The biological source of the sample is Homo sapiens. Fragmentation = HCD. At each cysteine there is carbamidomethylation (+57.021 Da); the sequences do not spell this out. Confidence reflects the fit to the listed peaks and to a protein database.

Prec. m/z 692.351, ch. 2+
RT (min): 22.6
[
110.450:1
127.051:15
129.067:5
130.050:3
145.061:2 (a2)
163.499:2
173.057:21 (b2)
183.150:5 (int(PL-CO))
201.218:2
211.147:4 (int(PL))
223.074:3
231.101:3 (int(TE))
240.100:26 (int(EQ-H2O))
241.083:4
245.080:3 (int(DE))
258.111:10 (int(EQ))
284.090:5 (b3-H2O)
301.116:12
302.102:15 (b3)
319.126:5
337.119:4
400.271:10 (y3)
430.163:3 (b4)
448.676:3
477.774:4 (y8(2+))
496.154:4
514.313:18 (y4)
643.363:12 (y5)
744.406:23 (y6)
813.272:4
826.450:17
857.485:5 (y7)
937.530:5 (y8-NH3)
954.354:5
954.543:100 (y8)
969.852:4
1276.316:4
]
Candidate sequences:
  GDEQPLTENPRK [0.99]
Modified residues: none
Chemical formula: C57H94N18O22
Monoisotopic mass: 1382.6790 Da
Intensity explained: 74%
Backbone bonds with an ion: 8 of 11
Protein's organism: Homo sapiens